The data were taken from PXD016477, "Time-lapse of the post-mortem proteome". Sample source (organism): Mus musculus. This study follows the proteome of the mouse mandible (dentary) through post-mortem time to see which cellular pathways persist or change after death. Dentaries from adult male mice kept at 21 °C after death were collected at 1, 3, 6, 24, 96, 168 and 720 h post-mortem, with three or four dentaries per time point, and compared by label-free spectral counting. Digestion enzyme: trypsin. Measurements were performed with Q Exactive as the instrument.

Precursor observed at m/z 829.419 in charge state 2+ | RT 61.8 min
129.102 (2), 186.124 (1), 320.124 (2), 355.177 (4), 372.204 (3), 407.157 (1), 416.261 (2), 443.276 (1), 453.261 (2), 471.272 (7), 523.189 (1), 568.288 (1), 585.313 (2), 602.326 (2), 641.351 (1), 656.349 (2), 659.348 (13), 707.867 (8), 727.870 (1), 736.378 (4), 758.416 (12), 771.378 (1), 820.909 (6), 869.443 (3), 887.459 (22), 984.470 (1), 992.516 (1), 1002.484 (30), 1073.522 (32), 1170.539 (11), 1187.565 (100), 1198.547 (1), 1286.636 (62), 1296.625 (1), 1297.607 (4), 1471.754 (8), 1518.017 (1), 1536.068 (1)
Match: WGKVNADEVGGEALGR [secure]
PTMs: none
Formula: C71H112N22O24
Monoisotopic mass: 1656.8220 Da
Backbone bonds with an ion: 11 of 15
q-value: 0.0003
Observed mass: 1656.823 Da
Order not shown by the fragments: G11-E12, A13-R16
Annotation: 416.261 (y4), 602.326 (y6), 659.348 (y7), 758.416 (y8), 887.459 (y9), 1002.484 (y10), 1073.522 (y11), 1187.565 (y12), 1286.636 (y13), 707.867 (y14 2+), 1471.754 (y15), 736.378 (y15 2+), 372.204 (b3), 471.272 (b4), 585.313 (b5), 656.349 (b6), 771.378 (b7), 869.443 (y9-H2O), 984.470 (y10-H2O), 1170.539 (y12-NH3), 727.870 (y15-NH3 2+), 355.177 (b3-NH3), 453.261 (b4-H2O), 568.288 (b5-NH3), 443.276 (a4), 820.909 (prec-NH3 2+), 186.124 (int(GK))